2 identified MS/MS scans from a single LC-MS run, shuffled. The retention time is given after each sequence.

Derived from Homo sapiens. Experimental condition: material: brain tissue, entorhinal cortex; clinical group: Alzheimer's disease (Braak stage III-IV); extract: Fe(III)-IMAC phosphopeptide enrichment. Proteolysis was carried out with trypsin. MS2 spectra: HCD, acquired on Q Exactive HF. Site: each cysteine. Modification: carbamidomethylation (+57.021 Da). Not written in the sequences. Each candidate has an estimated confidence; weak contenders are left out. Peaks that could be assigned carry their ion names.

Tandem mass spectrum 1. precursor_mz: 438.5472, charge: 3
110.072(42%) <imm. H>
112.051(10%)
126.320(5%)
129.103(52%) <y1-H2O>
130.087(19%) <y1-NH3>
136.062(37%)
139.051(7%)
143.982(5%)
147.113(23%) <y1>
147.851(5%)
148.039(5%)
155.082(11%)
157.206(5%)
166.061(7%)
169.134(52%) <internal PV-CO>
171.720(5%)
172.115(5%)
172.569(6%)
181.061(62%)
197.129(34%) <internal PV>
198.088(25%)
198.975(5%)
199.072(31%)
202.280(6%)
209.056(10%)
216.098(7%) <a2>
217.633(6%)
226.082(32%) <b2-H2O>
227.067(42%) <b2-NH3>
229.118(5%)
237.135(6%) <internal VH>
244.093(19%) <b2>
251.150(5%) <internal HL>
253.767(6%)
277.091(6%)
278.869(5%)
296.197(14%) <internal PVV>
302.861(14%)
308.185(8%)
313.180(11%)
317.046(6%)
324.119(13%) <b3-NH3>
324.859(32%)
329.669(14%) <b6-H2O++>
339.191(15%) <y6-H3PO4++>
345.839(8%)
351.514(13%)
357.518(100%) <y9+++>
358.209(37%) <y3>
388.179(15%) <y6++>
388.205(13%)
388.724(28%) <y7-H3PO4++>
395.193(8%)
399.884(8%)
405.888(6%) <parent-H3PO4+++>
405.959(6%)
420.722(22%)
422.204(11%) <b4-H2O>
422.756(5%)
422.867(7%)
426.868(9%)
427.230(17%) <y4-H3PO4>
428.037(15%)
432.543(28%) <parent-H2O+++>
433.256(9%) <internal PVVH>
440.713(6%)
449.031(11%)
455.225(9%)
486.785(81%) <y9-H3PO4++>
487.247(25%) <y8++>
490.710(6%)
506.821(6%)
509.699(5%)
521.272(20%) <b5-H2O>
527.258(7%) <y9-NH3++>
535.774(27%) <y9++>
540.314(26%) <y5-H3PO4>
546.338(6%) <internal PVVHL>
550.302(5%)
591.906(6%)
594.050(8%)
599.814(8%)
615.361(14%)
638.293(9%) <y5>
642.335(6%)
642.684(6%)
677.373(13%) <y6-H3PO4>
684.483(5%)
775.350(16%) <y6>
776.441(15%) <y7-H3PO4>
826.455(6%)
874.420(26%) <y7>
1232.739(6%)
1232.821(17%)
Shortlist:
* QDPVVHLS[Phospho]PNK	high, 99%
RT: 53.1 min

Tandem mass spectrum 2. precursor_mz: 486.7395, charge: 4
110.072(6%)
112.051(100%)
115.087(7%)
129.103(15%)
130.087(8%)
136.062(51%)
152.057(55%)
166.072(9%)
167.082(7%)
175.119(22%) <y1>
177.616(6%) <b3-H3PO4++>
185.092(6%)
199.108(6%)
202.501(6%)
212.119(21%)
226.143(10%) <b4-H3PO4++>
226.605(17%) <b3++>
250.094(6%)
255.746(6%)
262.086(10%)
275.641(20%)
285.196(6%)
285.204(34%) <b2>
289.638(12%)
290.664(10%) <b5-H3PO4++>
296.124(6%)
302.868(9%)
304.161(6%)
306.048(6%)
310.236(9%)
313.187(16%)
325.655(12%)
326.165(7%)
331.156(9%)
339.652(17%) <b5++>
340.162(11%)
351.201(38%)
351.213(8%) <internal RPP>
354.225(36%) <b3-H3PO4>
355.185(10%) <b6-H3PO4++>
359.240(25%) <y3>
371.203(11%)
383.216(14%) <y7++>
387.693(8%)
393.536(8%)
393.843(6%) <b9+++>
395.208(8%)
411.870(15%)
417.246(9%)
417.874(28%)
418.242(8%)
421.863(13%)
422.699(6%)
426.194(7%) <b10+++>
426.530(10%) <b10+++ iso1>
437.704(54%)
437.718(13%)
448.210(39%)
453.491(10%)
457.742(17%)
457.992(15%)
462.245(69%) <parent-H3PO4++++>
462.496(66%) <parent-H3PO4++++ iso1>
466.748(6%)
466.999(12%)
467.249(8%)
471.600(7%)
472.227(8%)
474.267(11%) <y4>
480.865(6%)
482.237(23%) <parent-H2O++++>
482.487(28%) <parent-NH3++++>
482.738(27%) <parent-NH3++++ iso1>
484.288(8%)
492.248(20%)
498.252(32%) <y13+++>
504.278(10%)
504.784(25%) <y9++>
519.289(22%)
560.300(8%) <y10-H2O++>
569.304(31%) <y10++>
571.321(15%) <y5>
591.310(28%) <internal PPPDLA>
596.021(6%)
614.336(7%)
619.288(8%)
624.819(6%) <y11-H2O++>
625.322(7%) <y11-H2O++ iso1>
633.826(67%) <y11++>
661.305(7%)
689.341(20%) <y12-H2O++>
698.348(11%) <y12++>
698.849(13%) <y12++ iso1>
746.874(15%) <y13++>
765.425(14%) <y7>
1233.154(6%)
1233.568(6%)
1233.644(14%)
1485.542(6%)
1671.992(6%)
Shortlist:
* RKS[Phospho]PEEESRPPPDLAR	high, 99%
RT: 33.8 min